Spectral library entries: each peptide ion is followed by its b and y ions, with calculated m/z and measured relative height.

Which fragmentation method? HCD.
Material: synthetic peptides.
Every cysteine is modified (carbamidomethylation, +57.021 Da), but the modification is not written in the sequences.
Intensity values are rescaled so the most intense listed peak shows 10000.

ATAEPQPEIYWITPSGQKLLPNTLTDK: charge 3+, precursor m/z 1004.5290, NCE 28
    1912.054:267 y17
    1725.974:667 y16
    1612.891:1600 y15
    1511.843:2534 y14
    1420.247:133 y25^2
    1414.790:267 y13
    1384.729:267 y24^2
    1375.724:133 b25^2
    1327.758:267 y12
    1320.208:4934 y23^2
    1271.681:267 y22^2
    1270.737:133 y11
    1207.652:10000 y21^2
    1159.126:267 y20^2
    1142.678:400 y10
    1094.604:800 y19^2
    1038.062:2134 y18^2
    1014.583:667 y9
    999.502:267 b18^2
    956.531:1466 y17^2
    901.499:1067 y8
    863.491:933 y16^2
    806.949:1600 y15^2
    788.415:4534 y7
    756.425:2000 y14^2
    707.899:133 y13^2
    691.362:267 y6
    664.383:133 y12^2
    598.283:1200 b6
    577.319:267 y5
    476.271:400 y4
    470.225:267 b5
    373.172:2800 b4
    363.187:800 y3
    262.140:267 y2
    244.129:667 b3
    173.092:1333 b2
    147.113:133 y1

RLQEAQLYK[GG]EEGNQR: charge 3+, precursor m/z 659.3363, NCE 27
    1250.612:700 y9
    1244.675:100 b9
    1137.528:2700 y8
    1002.537:5498 b8
    974.465:5000 y7
    901.445:300 b14^2
    839.473:6602 b7
    837.416:200 b13^2
    751.884:600 b11^2
    732.327:10000 y6
    726.389:7202 b6
    725.358:300 y11^2
    689.839:100 y10^2
    687.362:600 b10^2
    625.810:1200 y9^2
    622.841:1100 b9^2
    603.284:5098 y5
    598.331:2100 b5
    569.268:3301 y8^2
    527.294:1500 b4
    501.772:200 b8^2
    487.736:3000 y7^2
    474.242:3401 y4
    420.240:900 b7^2
    417.220:600 y3
    398.251:400 b3
    363.698:1300 b6^2
    303.178:500 y2
    299.669:900 b5^2
    270.192:100 b2
    175.119:600 y1

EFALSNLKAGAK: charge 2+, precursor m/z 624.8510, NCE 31
    1102.589:100 b11
    1031.552:100 b10
    972.584:5000 y10
    901.547:4099 y9
    788.462:10000 y8
    701.430:2300 y7
    587.388:1100 y6
    560.330:1200 y11^2
    486.795:2500 y10^2
    474.303:1500 y5
    461.239:100 b4
    451.277:1400 y9^2
    394.735:1000 y8^2
    348.155:2900 b3
    346.208:1500 y4
    277.118:3301 b2
    275.171:800 y3
    218.150:300 y2
    147.113:900 y1

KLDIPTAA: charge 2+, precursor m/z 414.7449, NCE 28
    739.435:4099 b7
    668.398:5801 b6
    567.350:600 b5
    470.297:7202 b4
    370.221:100 b7^2
    359.193:4900 y4
    357.213:1300 b3
    334.703:800 b6^2
    284.179:600 b5^2
    262.140:700 y3
    242.186:300 b2
    161.092:10000 y2

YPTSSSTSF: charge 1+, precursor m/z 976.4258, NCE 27
    813.362:10000 y8
    811.347:3899 b8
    724.315:5698 b7
    623.267:3799 b6
    536.235:5098 b5
    449.203:3301 b4
    441.198:1801 y4
    362.171:4900 b3
    261.123:4900 b2

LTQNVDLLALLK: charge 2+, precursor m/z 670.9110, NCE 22
    1227.731:200 y11
    1194.709:200 b11
    1126.683:1801 y10
    1081.625:400 b10
    998.624:2900 y9
    968.541:300 b9
    897.504:300 b8
    884.582:1400 y8
    785.513:5098 y7
    784.420:300 b7
    670.486:900 y6
    614.369:3899 y11^2
    563.845:10000 y10^2
    557.402:1200 y5
    556.309:2700 b5
    457.241:1200 b4
    444.318:2100 y4
    373.281:1300 y3
    343.198:800 b3
    260.197:1700 y2
    215.139:2900 b2
    147.113:1300 y1

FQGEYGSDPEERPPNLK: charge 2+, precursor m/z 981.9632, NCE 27
    1703.730:100 b15
    1687.792:1300 y15
    1630.771:200 y14
    1501.728:1500 y13
    1395.581:1100 b12
    1338.665:2500 y12
    1281.643:700 y11
    1239.480:300 b11
    1194.611:1000 y10
    1110.438:300 b10
    1079.584:10000 y9
    908.910:1000 b16^2
    908.429:600 y16^2
    884.342:3701 b8
    853.489:1000 y7
    852.368:300 b15^2
    844.400:3301 y15^2
    815.889:300 y14^2
    769.315:300 b7
    751.368:1300 y13^2
    724.446:1000 y6
    682.283:300 b6
    669.836:200 y12^2
    625.262:600 b5
    568.345:1801 y5
    540.296:300 y9^2
    462.198:1600 b4
    333.156:800 b3
    276.134:2400 b2
    260.197:200 y2

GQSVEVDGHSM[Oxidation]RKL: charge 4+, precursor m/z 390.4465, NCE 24
    959.473:100 y8
    650.365:600 y5
    643.830:400 y11^2
    594.296:10000 y10^2
    529.774:5000 y9^2
    501.230:200 b5
    480.240:6602 y8^2
    458.566:200 y12^3
    429.556:600 y11^3
    422.727:3101 y7^2
    394.216:600 y6^2
    372.188:300 b4
    353.519:300 y9^3
    325.686:100 y5^2
    320.496:400 y8^3
    282.153:700 y7^3
    273.119:400 b3
    260.197:200 y2
    186.087:2400 b2
    132.102:200 y1

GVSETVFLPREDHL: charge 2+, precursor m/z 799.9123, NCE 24
    1442.727:600 y12
    1355.695:300 y11
    1330.664:900 b12
    1226.653:2000 y10
    1215.637:400 b11
    1125.605:2600 y9
    1086.594:100 b10
    1026.537:8101 y8
    879.468:3601 y7
    833.440:1100 b8
    771.402:300 y13^2
    766.384:10000 y6
    734.365:3701 b13^2
    721.867:4700 y12^2
    720.356:2200 b7
    678.351:1100 y11^2
    665.836:100 b12^2
    613.830:1300 y10^2
    573.288:1400 b6
    563.306:400 y9^2
    513.772:300 y8^2
    513.230:100 y4
    474.219:1500 b5
    384.188:500 y3
    373.172:500 b4
    269.161:1100 y2
    244.129:700 b3
    157.097:700 b2

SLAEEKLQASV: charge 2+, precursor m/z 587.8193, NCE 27
    1057.552:400 b10
    974.515:8101 y9
    970.520:1899 b9
    903.478:3101 y8
    899.483:1500 b8
    774.436:2700 y7
    771.425:1600 b7
    658.341:400 b6
    645.393:1300 y6
    544.303:100 y10^2
    530.246:600 b5
    529.280:400 b10^2
    517.298:400 y5
    487.761:300 y9^2
    485.764:600 b9^2
    450.245:500 b8^2
    404.214:400 y4
    401.203:800 b4
    276.155:900 y3
    272.160:2700 b3
    205.118:5000 y2
    201.123:10000 b2
    118.086:1500 y1

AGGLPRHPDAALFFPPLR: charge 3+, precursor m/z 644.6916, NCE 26
    1303.691:100 b13
    1156.622:700 b12
    1043.538:900 b11
    1031.604:700 y9
    960.567:800 y8
    931.015:200 y17^2
    902.504:300 y16^2
    901.464:300 b9
    889.529:1899 y7
    817.452:3701 y14^2
    776.445:6099 y6
    774.410:400 b15^2
    725.883:2000 b14^2
    689.384:2400 b7
    652.349:5000 b13^2
    629.377:5098 y5
    622.345:900 y11^2
    578.815:8101 b12^2
    552.325:100 b6
    522.273:10000 b11^2
    486.754:2700 b10^2
    482.309:6802 y4
    451.236:1899 b9^2
    388.726:100 y6^2
    385.256:500 y3
    315.192:400 y5^2
    299.171:400 b4
    241.658:1100 y4^2
    186.087:300 b3
    175.119:500 y1

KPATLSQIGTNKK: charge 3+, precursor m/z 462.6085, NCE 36
    1089.626:400 y10
    988.579:600 y9
    875.495:1400 y8
    726.414:3501 b7
    660.404:3601 y6
    629.362:500 y12^2
    598.356:2500 b6
    547.320:10000 y5
    511.324:3501 b5
    490.298:1100 y4
    398.240:3401 b4
    389.251:1600 y3
    330.706:400 y6^2
    297.192:1000 b3
    275.208:1899 y2
    274.164:600 y5^2
    226.155:1300 b2
    147.113:1801 y1